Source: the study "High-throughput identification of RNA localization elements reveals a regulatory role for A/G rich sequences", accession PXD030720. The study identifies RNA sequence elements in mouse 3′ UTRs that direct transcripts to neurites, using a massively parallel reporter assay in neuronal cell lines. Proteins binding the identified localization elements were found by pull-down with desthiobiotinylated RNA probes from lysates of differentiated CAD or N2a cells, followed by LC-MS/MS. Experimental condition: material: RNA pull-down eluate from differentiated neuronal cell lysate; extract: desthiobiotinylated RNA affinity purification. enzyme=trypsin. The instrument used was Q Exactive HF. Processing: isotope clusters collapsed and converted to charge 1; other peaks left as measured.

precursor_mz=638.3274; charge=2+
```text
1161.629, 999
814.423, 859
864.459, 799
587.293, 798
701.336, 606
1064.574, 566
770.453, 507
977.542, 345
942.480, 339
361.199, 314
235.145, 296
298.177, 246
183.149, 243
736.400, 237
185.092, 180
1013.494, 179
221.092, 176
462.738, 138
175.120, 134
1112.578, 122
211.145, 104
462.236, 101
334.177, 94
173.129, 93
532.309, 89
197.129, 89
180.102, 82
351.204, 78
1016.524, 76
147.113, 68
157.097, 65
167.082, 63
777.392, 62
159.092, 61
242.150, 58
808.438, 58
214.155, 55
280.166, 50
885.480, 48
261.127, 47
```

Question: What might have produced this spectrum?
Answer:
1. YGLQLNPEWR, probability 99%

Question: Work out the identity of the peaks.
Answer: 175.120 = y1; 361.199 = y2; 587.293 = y4; 701.336 = y5; 814.423 = y6; 942.480 = y7; 1112.578 = y9; 221.092 = b2; 334.177 = b3; 462.236 = b4; 462.738 = y7-18(2+); 159.092 = imm W

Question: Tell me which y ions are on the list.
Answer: y1, y2, y4, y5, y6, y7 and y9.

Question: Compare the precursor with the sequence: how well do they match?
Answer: The calculated m/z equals 638.3277; accordingly, the error equals -0.4 ppm.

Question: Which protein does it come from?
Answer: PIH1 domain-containing protein 1 (Pih1d1, Q9CQJ2), residues 154 to 163.